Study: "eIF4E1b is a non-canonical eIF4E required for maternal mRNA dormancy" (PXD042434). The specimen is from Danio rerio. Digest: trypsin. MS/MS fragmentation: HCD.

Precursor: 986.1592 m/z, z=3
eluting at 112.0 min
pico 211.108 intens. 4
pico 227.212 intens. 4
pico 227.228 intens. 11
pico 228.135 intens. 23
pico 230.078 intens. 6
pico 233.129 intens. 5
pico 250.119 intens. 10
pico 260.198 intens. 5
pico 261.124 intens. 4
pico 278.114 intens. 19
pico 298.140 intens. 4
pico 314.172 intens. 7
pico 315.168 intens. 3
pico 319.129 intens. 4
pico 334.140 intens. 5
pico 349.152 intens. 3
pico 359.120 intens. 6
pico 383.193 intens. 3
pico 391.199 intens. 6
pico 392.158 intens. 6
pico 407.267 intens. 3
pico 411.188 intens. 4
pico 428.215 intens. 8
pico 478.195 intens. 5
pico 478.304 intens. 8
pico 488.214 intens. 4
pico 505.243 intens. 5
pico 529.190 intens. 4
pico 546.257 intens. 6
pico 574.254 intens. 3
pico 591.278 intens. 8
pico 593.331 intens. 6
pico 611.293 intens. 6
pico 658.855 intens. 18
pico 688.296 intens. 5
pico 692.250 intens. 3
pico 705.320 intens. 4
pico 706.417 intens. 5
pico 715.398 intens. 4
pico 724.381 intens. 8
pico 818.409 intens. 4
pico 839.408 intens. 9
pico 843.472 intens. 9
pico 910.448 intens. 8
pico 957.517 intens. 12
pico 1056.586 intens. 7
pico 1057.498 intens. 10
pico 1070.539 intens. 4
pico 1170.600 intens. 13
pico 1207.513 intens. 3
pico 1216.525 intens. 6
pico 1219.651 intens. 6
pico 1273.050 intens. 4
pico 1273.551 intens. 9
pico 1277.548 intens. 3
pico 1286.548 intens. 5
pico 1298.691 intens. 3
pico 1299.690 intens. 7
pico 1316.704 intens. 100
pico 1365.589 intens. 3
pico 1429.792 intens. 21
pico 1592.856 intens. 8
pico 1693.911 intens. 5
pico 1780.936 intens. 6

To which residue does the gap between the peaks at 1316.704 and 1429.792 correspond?
They sit 113.088 apart, and that matches leucine or isoleucine (L/I) (residue mass 113.084).

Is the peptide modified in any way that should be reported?
Nope.

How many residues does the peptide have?
Number of residues: 25.

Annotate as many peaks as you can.
260.198 y2 | 407.267 y3 | 478.304 y4 | 593.331 y5 | 706.417 y6 | 843.472 y7 | 957.517 y8 | 1056.586 y9 | 1219.651 y10 | 1316.704 y11 | 658.855 y11^2 | 1429.792 y12 | 715.398 y12^2 | 1592.856 y13 | 1693.911 y14 | 1780.936 y15 | 314.172 b3 | 428.215 b4 | 591.278 b5 | 705.320 b6 | 818.409 b7 | 1298.691 y11-H2O | 411.188 b4-NH3 | 574.254 b5-NH3 | 688.296 b6-NH3 | 228.135 int IN | 230.078 int ND | 233.129 int PY-CO | 250.119 int NY-CO | 261.124 int PY | 278.114 int NY | 334.140 int DAF | 359.120 int NDE | 391.199 int INY | 392.158 int NYN | 505.243 int INYN | 611.293 int PYVNH | 724.381 int PYVNHI

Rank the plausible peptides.
AEINYNINDESTYLPYVNHIDAFLK 90%

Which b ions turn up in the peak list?
b3, b4, b5, b6 and b7.

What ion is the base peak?
m/z 1316.704 is y11: the last 11 residues (PYVNHIDAFLK), charge 1+.